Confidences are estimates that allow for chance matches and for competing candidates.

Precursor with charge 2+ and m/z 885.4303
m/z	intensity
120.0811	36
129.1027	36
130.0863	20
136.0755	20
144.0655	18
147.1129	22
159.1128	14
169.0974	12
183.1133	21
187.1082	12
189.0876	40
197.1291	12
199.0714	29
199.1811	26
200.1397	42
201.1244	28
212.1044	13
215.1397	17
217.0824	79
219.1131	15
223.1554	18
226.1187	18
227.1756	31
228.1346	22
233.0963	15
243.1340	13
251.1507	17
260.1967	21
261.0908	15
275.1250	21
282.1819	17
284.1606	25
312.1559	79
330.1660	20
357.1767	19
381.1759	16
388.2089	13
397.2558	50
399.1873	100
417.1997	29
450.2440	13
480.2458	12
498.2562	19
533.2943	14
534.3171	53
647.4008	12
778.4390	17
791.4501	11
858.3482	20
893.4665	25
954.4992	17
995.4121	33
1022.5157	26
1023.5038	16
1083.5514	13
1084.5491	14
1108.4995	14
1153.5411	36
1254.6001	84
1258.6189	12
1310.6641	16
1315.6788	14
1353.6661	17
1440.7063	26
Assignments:
147.1129,y1 +K
260.1967,y2 +I
397.2558,y3 +H
534.3171,y4 +H
647.4008,y5 +L
778.4390,y6 +M
893.4665,y7 +D
1022.5157,y8 +E
1153.5411,y9 +M
1254.6001,y10 +T
1353.6661,y11 +V
1440.7063,y12 +S
217.0824,b2 +DT
330.1660,b3 +L
417.1997,b4 +S
129.1027,y1-H2O
130.0863,y1-NH3
199.0714,b2-H2O
312.1559,b3-H2O
399.1873,b4-H2O
498.2562,b5-H2O
189.0876,a2
159.1128,internal-SV-CO
169.0974,internal-SV-H2O
183.1133,internal-LS-H2O
187.1082,internal-SV
197.1291,internal-TL-H2O
201.1244,internal-LS
215.1397,internal-TL
223.1554,internal-LH-CO
233.0963,internal-TM
251.1507,internal-LH
261.0908,internal-ME
275.1250,internal-HH
388.2089,internal-LHH
Peptide: DTLSVTMEDMLHHIK
Reliability: very high
Other candidates: n/a
PTMs: none
Elemental formula: C75H124N20O25S2
Error: -1.5 ppm
Backbone bonds with an ion: 13 of 14
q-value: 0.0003

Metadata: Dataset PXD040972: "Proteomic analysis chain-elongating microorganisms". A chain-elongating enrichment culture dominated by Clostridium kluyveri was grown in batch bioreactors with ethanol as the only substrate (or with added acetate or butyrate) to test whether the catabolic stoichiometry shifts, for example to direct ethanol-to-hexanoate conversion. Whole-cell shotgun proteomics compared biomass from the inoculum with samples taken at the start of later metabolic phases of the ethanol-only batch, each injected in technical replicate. Recorded for this sample: organism: Clostridium kluyveri-dominated enrichment culture; material: cell pellet; medium: mineral medium. The peptides result from digestion with trypsin. Spectra were acquired by HCD fragmentation; the instrument was Q Exactive.